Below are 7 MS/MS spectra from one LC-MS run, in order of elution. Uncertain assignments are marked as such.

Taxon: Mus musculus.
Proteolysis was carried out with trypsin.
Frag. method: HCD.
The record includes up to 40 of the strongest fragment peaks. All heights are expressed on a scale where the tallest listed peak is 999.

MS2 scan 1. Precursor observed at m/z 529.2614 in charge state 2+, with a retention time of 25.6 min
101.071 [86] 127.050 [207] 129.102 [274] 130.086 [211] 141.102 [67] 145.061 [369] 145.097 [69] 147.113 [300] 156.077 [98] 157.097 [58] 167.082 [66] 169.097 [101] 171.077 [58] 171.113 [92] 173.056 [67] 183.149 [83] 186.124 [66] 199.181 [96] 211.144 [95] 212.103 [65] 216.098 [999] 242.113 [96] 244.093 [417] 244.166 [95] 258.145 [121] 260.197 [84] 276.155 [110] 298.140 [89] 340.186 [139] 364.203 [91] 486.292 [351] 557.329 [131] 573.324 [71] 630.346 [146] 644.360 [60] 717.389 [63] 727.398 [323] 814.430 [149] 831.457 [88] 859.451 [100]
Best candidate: [Carbamidomethyl]-DASPGSPLEK
Estimated probability: 85%
Lower-ranked matches: none
Chemical formula: C44H72N12O18
Calculated monoisotopic mass: 1056.5088 Da
Protein match: Hydroxymethylglutaryl-CoA synthase, mitochondrial (Hmgcs2, P54869)
Order not shown by the fragments: P7-L8
Fragment annotation:
101.071 [86][unknown] 127.050 [207][unknown] 129.102 [274][y1-H2O] 130.086 [211][y1-NH3] 141.102 [67][unknown] 145.061 [369][a1] 145.097 [69][unknown] 147.113 [300][y1] 156.077 [98][unknown] 157.097 [58][unknown] 167.082 [66][unknown] 169.097 [101][unknown] 171.077 [58][unknown] 171.113 [92][unknown] 173.056 [67][b1] 183.149 [83][int PL-CO] 186.124 [66][unknown] 199.181 [96][unknown] 211.144 [95][int PL] 212.103 [65][unknown] 216.098 [999][a2] 242.113 [96][int SPG] 244.093 [417][b2] 244.166 [95][unknown] 258.145 [121][y2-H2O] 260.197 [84][unknown] 276.155 [110][y2] 298.140 [89][unknown] 340.186 [139][int PLE] 364.203 [91][y7++] 486.292 [351][y4] 557.329 [131][unknown] 573.324 [71][y5] 630.346 [146][y6] 644.360 [60][unknown] 717.389 [63][unknown] 727.398 [323][y7] 814.430 [149][y8] 831.457 [88][unknown] 859.451 [100][unknown]

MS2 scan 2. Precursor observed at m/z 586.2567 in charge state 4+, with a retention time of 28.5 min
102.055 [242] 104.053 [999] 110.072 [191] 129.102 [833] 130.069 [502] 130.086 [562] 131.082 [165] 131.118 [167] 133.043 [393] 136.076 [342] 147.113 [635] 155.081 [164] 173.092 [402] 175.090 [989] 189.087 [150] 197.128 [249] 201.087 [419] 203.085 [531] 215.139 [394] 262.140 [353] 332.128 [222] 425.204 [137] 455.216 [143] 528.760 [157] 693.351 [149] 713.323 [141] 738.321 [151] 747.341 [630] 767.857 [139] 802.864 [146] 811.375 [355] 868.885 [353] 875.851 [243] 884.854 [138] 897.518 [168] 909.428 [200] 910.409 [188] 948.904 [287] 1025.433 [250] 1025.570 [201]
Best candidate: MAELC[Carbamidomethyl]DSPREQDSESRTSDK as its M+1 isotope
Estimated probability: 99%
Lower-ranked matches: none
Chemical formula: C90H149N29O40S2
Calculated monoisotopic mass: 2339.9958 Da
Protein match: Caspase-8 (Casp8, O89110)
Order not shown by the fragments: M1-A2, P8-D12, S13-E14, S15-T17
Fragment annotation:
102.055 [242][Imm-E] 104.053 [999][Imm-M] 110.072 [191][unknown] 129.102 [833][y1-H2O] 130.069 [502][unknown] 130.086 [562][y1-NH3] 131.082 [165][unknown] 131.118 [167][unknown] 133.043 [393][Imm-C(cam)] 136.076 [342][unknown] 147.113 [635][y1] 155.081 [164][unknown] 173.092 [402][int AE-CO] 175.090 [989][y3++] 189.087 [150][int TS] 197.128 [249][unknown] 201.087 [419][int AE] 203.085 [531][b2] 215.139 [394][unknown] 262.140 [353][y2] 332.128 [222][b3] 425.204 [137][unknown] 455.216 [143][y8++] 528.760 [157][unknown] 693.351 [149][y6] 713.323 [141][int PREQDS] 738.321 [151][unknown] 747.341 [630][unknown] 767.857 [139][y13++] 802.864 [146][y14-NH3++] 811.375 [355][y14++] 868.885 [353][y15++] 875.851 [243][unknown] 884.854 [138][unknown] 897.518 [168][unknown] 909.428 [200][y8] 910.409 [188][unknown] 948.904 [287][y16++] 1025.433 [250][unknown] 1025.570 [201][unknown]

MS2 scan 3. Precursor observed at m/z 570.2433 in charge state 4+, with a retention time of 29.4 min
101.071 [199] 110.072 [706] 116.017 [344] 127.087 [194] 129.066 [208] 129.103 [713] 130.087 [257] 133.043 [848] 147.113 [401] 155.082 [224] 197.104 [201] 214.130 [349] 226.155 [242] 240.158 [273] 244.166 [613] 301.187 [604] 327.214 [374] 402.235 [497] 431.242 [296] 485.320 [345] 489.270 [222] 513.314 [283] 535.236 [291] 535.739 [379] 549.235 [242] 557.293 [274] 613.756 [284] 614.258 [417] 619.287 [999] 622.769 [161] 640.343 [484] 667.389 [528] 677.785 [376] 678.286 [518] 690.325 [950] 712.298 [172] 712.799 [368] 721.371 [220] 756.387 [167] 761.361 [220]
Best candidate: GRLPTDC[Carbamidomethyl]C[Carbamidomethyl]HEQC[Carbamidomethyl]AAGC[Carbamidomethyl]TGPK as its M+3 isotope
Estimated probability: 99%
Lower-ranked matches: none
Chemical formula: C88H143N31O32S4
Calculated monoisotopic mass: 2273.9398 Da
Protein match: Receptor tyrosine-protein kinase erbB-2 (Erbb2, P70424)
Order not shown by the fragments: G1-R2, P4-D6, C7-H9, G15-C16
Fragment annotation:
101.071 [199][Imm-Q] 110.072 [706][Imm-H] 116.017 [344][unknown] 127.087 [194][int GP-CO] 129.066 [208][int AG] 129.103 [713][y1-H2O] 130.087 [257][y1-NH3] 133.043 [848][Imm-C(cam)] 147.113 [401][y1] 155.082 [224][int GP] 197.104 [201][b2-NH3] 214.130 [349][b2] 226.155 [242][y2-H2O] 240.158 [273][unknown] 244.166 [613][y2] 301.187 [604][y3] 327.214 [374][b3] 402.235 [497][y4] 431.242 [296][unknown] 485.320 [345][unknown] 489.270 [222][unknown] 513.314 [283][unknown] 535.236 [291][unknown] 535.739 [379][unknown] 549.235 [242][b9++] 557.293 [274][unknown] 613.756 [284][b10++] 614.258 [417][b10++ iso1] 619.287 [999][y6] 622.769 [161][unknown] 640.343 [484][b6] 667.389 [528][unknown] 677.785 [376][b11++] 678.286 [518][b11++ iso1] 690.325 [950][y7] 712.298 [172][unknown] 712.799 [368][unknown] 721.371 [220][unknown] 756.387 [167][unknown] 761.361 [220][y8]

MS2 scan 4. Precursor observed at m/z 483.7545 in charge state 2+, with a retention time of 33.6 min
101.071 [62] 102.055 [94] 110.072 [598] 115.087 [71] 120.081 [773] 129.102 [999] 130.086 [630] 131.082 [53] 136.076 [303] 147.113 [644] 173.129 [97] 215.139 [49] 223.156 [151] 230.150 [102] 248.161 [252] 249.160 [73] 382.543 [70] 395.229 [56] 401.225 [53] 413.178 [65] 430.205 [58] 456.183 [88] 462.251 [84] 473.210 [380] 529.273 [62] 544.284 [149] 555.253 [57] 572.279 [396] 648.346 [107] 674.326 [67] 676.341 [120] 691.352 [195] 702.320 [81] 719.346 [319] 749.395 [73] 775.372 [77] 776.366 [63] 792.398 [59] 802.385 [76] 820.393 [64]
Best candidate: [Carbamyl]-SARDVFTK
Estimated probability: 85%
Lower-ranked matches: none
Chemical formula: C41H67N13O14
Calculated monoisotopic mass: 965.4930 Da
Protein match: Non-selective voltage-gated ion channel VDAC1 (Vdac1, Q60932)
Order not shown by the fragments: S1-D4
Fragment annotation:
101.071 [62][unknown] 102.055 [94][unknown] 110.072 [598][unknown] 115.087 [71][unknown] 120.081 [773][Imm-F] 129.102 [999][y1-H2O] 130.086 [630][y1-NH3] 131.082 [53][unknown] 136.076 [303][unknown] 147.113 [644][y1] 173.129 [97][unknown] 215.139 [49][unknown] 223.156 [151][unknown] 230.150 [102][y2-H2O] 248.161 [252][y2] 249.160 [73][unknown] 382.543 [70][unknown] 395.229 [56][y3] 401.225 [53][unknown] 413.178 [65][unknown] 430.205 [58][unknown] 456.183 [88][b4-NH3] 462.251 [84][unknown] 473.210 [380][b4] 529.273 [62][unknown] 544.284 [149][a5] 555.253 [57][b5-NH3] 572.279 [396][b5] 648.346 [107][unknown] 674.326 [67][unknown] 676.341 [120][unknown] 691.352 [195][a6] 702.320 [81][b6-NH3] 719.346 [319][b6] 749.395 [73][unknown] 775.372 [77][unknown] 776.366 [63][unknown] 792.398 [59][a7] 802.385 [76][b7-H2O] 820.393 [64][b7]

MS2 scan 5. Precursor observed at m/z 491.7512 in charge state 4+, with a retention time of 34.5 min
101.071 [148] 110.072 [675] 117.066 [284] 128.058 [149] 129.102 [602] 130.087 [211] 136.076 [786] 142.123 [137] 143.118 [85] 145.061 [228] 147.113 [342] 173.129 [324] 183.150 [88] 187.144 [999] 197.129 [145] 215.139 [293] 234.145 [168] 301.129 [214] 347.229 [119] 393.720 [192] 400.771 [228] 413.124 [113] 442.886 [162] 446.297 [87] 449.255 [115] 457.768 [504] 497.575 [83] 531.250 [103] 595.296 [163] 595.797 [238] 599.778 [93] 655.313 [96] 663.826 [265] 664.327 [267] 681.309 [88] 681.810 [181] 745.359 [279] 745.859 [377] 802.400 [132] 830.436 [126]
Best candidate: GSLTLYHC[Carbamidomethyl]DNRNNRLK as its M+3 isotope
Estimated probability: 90%
Lower-ranked matches: none
Chemical formula: C81H133N29O26S
Calculated monoisotopic mass: 1959.9697 Da
Protein match: Polypeptide N-acetylgalactosaminyltransferase 5 (Galnt5, Q8C102)
Order not shown by the fragments: G1-S2, L3-L5, C8-D9, N10-L15
Fragment annotation:
101.071 [148][unknown] 110.072 [675][Imm-H] 117.066 [284][a2] 128.058 [149][unknown] 129.102 [602][y1-H2O] 130.087 [211][y1-NH3] 136.076 [786][Imm-Y] 142.123 [137][unknown] 143.118 [85][unknown] 145.061 [228][b2] 147.113 [342][y1] 173.129 [324][unknown] 183.150 [88][unknown] 187.144 [999][int LT-CO] 197.129 [145][int LT-H2O] 215.139 [293][int LT] 234.145 [168][unknown] 301.129 [214][int YH] 347.229 [119][unknown] 393.720 [192][unknown] 400.771 [228][unknown] 413.124 [113][int HC[Carbamidomethyl]D] 442.886 [162][y10+++] 446.297 [87][unknown] 449.255 [115][y7-NH3++] 457.768 [504][y7++] 497.575 [83][unknown] 531.250 [103][unknown] 595.296 [163][y9++] 595.797 [238][y9++ iso1] 599.778 [93][unknown] 655.313 [96][y10-NH3++] 663.826 [265][y10++] 664.327 [267][y10++ iso1] 681.309 [88][unknown] 681.810 [181][unknown] 745.359 [279][y11++] 745.859 [377][y11++ iso1] 802.400 [132][unknown] 830.436 [126][unknown]

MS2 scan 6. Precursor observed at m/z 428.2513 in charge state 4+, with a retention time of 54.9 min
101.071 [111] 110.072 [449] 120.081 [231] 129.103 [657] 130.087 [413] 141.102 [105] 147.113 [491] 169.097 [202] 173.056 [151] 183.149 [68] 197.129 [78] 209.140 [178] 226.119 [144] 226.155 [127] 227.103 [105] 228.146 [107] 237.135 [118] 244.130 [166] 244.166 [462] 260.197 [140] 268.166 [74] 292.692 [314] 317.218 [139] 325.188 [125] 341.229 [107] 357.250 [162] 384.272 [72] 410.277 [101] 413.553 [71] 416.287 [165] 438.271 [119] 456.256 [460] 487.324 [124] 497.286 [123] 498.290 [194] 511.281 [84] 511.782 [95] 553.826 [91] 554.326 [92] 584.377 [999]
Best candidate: RALDLTM[Oxidation]RHQILPK as its M+2 isotope
Estimated probability: 98%
Lower-ranked matches: none
Chemical formula: C74H130N24O20S
Calculated monoisotopic mass: 1706.9614 Da
Protein match: Cytochrome b-c1 complex subunit 7 (Uqcrb, Q9D855)
Order not shown by the fragments: R1-A2, L5-Q10
Fragment annotation:
101.071 [111][Imm-Q] 110.072 [449][Imm-H] 120.081 [231][unknown] 129.103 [657][y1-H2O] 130.087 [413][y1-NH3] 141.102 [105][unknown] 147.113 [491][y1] 169.097 [202][unknown] 173.056 [151][unknown] 183.149 [68][unknown] 197.129 [78][unknown] 209.140 [178][unknown] 226.119 [144][unknown] 226.155 [127][y2-H2O] 227.103 [105][unknown] 228.146 [107][b2] 237.135 [118][unknown] 244.130 [166][unknown] 244.166 [462][y2] 260.197 [140][unknown] 268.166 [74][unknown] 292.692 [314][unknown] 317.218 [139][unknown] 325.188 [125][unknown] 341.229 [107][b3] 357.250 [162][y3] 384.272 [72][unknown] 410.277 [101][unknown] 413.553 [71][b10+++] 416.287 [165][unknown] 438.271 [119][unknown] 456.256 [460][b4] 487.324 [124][unknown] 497.286 [123][unknown] 498.290 [194][unknown] 511.281 [84][y8-NH3++] 511.782 [95][y8-NH3++ iso1] 553.826 [91][unknown] 554.326 [92][unknown] 584.377 [999][unknown]

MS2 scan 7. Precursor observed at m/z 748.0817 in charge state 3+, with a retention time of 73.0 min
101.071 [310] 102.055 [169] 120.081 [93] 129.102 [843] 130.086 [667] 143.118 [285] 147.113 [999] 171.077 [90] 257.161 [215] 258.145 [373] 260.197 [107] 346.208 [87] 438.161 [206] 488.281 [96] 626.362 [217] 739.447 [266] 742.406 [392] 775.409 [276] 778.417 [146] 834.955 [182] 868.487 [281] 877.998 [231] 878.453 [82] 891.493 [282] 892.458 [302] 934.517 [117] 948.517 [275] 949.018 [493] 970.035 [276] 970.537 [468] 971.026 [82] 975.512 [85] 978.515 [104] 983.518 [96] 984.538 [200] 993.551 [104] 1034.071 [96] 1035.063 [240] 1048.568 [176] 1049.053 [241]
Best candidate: AVERGLIENTSTQRLLNAQK as its M+1 isotope
Estimated probability: 75%
Lower-ranked matches: AVERGLIENTSTQRLLN[Deamidated]AQK (prob. 15%)
Protein match: Envoplakin (Evpl, Q9D952)
Fragment annotation (first sequence):
101.071 [310][Imm-Q] 102.055 [169][Imm-E] 120.081 [93][unknown] 129.102 [843][y1-H2O] 130.086 [667][y1-NH3] 143.118 [285][a2] 147.113 [999][y1] 171.077 [90][unknown] 257.161 [215][y2-H2O] 258.145 [373][y2-NH3] 260.197 [107][unknown] 346.208 [87][y3] 438.161 [206][unknown] 488.281 [96][unknown] 626.362 [217][b6] 739.447 [266][b7] 742.406 [392][unknown] 775.409 [276][unknown] 778.417 [146][b14++] 834.955 [182][b15++] 868.487 [281][b8] 877.998 [231][unknown] 878.453 [82][unknown] 891.493 [282][b16++] 892.458 [302][unknown] 934.517 [117][unknown] 948.517 [275][b17++] 949.018 [493][b17++ iso1] 970.035 [276][unknown] 970.537 [468][unknown] 971.026 [82][unknown] 975.512 [85][unknown] 978.515 [104][unknown] 983.518 [96][unknown] 984.538 [200][unknown] 993.551 [104][unknown] 1034.071 [96][unknown] 1035.063 [240][unknown] 1048.568 [176][unknown] 1049.053 [241][unknown]